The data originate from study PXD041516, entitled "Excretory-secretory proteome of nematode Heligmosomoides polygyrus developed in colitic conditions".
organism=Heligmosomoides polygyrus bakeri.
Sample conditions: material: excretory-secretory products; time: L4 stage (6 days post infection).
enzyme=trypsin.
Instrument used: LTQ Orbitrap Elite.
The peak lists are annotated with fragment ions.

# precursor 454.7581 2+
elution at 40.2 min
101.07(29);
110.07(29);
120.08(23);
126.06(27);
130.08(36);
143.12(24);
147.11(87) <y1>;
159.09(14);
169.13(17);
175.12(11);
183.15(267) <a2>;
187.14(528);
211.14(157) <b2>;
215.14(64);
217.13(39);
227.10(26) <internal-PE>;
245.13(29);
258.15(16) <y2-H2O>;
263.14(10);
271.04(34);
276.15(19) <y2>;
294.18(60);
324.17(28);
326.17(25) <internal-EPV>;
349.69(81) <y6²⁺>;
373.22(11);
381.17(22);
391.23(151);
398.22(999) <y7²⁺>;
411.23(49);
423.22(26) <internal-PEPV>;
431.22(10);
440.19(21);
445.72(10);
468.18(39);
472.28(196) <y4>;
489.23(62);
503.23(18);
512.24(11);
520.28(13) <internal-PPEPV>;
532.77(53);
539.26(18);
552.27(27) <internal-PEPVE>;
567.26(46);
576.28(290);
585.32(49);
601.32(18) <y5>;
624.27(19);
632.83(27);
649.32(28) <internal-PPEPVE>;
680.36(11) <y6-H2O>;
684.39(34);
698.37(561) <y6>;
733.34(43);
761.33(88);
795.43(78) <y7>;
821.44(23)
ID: LPPEPVEK
Estimated probability: 99%
Lower-ranked matches: none
Modified residues: none; Calculated monoisotopic mass: 907.5015 Da; Mass error: +0.2 ppm; Explained intensity: 56%; Source protein: Secreted protein (HPBE_LOCUS4418, A0A183FDQ7); Observed mass: 907.502 Da